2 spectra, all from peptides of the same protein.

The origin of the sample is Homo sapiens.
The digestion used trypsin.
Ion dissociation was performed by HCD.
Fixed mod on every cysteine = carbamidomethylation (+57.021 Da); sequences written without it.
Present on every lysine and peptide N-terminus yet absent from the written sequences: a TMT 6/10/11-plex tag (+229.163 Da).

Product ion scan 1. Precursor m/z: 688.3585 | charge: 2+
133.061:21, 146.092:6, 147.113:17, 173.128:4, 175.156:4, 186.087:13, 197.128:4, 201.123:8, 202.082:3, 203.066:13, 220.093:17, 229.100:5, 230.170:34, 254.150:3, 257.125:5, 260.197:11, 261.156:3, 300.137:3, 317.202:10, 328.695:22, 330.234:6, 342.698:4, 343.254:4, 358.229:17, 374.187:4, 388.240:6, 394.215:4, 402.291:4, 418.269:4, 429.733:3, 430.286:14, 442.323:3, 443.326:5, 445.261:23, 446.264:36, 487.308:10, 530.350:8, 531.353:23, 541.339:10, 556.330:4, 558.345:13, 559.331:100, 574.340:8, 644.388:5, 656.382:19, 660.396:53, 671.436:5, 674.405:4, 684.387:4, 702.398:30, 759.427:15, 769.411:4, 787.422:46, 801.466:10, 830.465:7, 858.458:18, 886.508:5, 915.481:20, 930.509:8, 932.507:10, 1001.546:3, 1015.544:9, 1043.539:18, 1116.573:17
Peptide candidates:
1. SLEPMAGQLSN [very strong, 99%]
Fragment matches:
b3 559.331
b5 787.422
whole tag 230.170
y1 133.061
b7 915.481
b4 656.382
b8 1043.539
b6 858.458
y2 220.093
a5 759.427
b2 430.286
y2-NH3 203.066
b1 317.202
a8 1015.544
a6 830.465
int(AGQ) 257.125
b5-H2O 769.411
a2 402.291
int(PMA) 300.137
y2-H2O 202.082

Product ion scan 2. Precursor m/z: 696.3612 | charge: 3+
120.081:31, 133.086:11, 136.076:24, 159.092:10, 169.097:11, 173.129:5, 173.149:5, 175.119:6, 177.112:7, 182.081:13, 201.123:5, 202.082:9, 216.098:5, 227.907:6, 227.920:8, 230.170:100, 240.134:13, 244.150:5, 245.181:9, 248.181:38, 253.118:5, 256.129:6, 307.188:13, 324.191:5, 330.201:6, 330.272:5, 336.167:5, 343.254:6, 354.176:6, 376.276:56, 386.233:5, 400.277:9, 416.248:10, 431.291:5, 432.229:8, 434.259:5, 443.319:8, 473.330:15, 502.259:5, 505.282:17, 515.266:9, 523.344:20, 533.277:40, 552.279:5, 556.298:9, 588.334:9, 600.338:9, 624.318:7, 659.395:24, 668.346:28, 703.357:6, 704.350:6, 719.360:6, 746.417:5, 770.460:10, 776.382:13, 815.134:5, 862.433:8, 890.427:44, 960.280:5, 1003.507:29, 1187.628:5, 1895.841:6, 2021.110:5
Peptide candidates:
1. YYYGNLIAVSNSFLAY [very strong, 99%]
Fragment matches:
whole tag 230.170
b5 890.427
Imm-F 120.081
b6 1003.507
Imm-Y 136.076
y1 182.081
b4 776.382
b2 556.298
a5 862.433
b3 719.360
y2 253.118
b8 1187.628

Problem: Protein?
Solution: Enhancer of mRNA-decapping protein 4 (EDC4, Q6P2E9).

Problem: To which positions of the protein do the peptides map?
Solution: YYYGNLIAVSNSFLAY (132-147), SLEPMAGQLSN (1058-1068).

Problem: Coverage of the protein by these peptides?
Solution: 27/1401 residues (2%).